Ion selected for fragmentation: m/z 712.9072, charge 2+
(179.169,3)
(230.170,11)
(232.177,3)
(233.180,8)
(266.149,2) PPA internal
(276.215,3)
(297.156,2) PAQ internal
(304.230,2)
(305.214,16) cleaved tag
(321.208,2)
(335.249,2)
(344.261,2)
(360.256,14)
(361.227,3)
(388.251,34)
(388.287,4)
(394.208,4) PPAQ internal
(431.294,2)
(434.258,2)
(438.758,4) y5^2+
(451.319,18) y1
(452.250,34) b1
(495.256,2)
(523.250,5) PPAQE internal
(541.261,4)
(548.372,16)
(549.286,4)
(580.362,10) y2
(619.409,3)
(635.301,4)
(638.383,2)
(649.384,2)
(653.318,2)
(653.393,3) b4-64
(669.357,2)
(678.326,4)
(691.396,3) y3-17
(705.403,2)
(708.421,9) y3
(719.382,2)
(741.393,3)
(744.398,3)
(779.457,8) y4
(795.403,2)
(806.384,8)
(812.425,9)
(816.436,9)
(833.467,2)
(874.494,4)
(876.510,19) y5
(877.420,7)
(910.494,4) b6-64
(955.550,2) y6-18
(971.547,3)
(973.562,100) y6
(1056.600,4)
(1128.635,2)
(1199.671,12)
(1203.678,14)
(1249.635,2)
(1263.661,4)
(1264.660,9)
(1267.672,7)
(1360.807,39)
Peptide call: [+304.2071]-M[+15.9949]PPAQEK[+304.2071] 0.99
Mods: a TMTpro tag on the N-terminus, oxidation on M1 and a TMTpro tag on K7
Molecular formula: C50[13C]14H107N11[15N]4O18S
Precursor error: +0.6 ppm
Matched intensity: 46%
Cleavages seen: 6 of 6
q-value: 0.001
Source protein: Tapasin (Tapbp, Q9R233)
Location: 231-237
Taxon: Mus musculus
Neutral mass: 1423.800 Da

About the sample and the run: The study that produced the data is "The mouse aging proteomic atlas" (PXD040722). The sample analysed here came from Mus musculus. The sample: strain: C57BL/6J; genotype: wild type; mixed in run: ages 6, 15, 24 and 30 months. Digestion enzyme: trypsin. Acquired on Orbitrap Fusion Lumos.